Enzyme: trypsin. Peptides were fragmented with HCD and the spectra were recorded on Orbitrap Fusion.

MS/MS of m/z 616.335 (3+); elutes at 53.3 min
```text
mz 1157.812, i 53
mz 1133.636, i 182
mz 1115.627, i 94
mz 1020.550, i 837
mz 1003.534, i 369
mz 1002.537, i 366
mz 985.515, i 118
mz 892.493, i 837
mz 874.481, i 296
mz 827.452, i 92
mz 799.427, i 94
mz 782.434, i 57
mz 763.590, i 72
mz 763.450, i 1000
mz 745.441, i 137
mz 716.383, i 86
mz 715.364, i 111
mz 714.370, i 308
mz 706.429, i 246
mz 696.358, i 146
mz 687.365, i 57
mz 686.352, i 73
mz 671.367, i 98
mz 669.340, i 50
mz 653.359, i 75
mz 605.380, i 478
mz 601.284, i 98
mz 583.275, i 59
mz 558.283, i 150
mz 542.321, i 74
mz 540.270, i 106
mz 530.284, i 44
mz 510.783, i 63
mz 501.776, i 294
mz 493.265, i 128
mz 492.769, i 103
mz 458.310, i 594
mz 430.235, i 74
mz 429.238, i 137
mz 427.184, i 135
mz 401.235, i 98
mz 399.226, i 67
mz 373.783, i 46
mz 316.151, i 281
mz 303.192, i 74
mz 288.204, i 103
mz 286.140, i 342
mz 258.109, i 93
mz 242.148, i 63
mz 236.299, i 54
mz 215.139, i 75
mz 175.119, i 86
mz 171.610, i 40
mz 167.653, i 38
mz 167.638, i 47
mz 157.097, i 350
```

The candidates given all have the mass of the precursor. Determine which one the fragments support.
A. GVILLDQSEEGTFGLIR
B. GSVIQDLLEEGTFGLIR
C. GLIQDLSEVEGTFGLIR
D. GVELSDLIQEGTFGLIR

Choice D, GVELSDLIQEGTFGLIR.

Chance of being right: 99%
Peaks accounted for: 763.450 is y7, 892.493 is y8, 1020.550 is y9, 458.310 is y4, 605.380 is y5, 1003.534 is y9-NH3, 1002.537 is y9-H2O, 157.097 is b2, 286.140 is b3, 714.370 is b7, 874.481 is y8-H2O, 501.776 is y9-H2O++, 316.151 is internal LSD, 706.429 is y6, 1133.636 is y10, 696.358 is b7-H2O, 745.441 is y7-H2O, 429.238 is internal VELS, 288.204 is y2, 601.284 is b6, 1115.627 is y10-H2O, 258.109 is internal QE, 827.452 is b8, 716.383 is y13-NH3++, 175.119 is y1, 303.192 is y5++, 399.226 is b4, 510.783 is y9++, 583.275 is b6-H2O